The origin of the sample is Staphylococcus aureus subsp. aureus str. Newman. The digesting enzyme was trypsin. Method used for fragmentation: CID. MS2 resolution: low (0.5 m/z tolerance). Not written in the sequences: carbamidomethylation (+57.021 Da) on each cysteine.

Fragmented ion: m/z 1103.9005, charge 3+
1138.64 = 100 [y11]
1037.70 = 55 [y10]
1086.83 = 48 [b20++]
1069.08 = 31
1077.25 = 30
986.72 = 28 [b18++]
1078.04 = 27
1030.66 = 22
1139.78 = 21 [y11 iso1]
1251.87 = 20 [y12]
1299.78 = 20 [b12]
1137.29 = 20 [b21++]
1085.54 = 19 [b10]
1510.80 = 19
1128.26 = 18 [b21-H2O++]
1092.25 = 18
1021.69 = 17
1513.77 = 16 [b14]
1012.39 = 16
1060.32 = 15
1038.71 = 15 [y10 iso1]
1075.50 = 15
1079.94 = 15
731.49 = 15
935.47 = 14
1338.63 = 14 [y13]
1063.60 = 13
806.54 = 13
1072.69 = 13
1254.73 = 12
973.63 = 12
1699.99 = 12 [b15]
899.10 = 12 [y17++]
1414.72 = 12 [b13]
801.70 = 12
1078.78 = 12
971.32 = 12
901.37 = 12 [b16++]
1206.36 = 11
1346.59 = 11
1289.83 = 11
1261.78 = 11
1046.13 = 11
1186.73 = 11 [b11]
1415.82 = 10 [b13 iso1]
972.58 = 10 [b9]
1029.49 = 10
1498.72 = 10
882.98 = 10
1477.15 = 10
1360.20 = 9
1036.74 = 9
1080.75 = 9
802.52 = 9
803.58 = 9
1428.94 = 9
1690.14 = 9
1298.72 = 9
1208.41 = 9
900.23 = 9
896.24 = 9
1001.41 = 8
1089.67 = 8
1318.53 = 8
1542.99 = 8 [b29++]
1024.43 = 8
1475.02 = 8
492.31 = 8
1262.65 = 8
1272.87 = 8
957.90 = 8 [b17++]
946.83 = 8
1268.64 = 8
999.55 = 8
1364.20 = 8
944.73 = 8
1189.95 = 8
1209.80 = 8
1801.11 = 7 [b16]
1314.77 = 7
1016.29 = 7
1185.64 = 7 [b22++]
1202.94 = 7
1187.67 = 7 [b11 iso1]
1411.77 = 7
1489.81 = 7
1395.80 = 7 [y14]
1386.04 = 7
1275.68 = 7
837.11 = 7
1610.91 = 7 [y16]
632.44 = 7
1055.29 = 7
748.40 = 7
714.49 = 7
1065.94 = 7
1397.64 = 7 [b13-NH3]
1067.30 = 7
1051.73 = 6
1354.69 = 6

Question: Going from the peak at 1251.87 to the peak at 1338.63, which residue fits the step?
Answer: The gap is 86.76, which matches serine (S), residue mass 87.03.

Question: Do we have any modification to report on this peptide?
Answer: Yes. To report: a heavy SILAC label on K9 and a heavy SILAC label on K31.

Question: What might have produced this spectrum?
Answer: VGQSSDFDK(+8)LTLDVWTNGSITPQESVSLAAK(+8)
Estimated probability: 0.99

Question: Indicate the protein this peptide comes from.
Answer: DNA-directed RNA polymerase subunit alpha (rpoA, A6QJ66), residues 185 to 215.

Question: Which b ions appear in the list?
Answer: b9, b10, b11, b12, b13, b14, b15, b16, b17, b18, b20, b21, b22 and b29.

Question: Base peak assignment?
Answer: m/z 1138.64, ion y11, the last 11 residues (TPQESVSLAAK), charge 1+.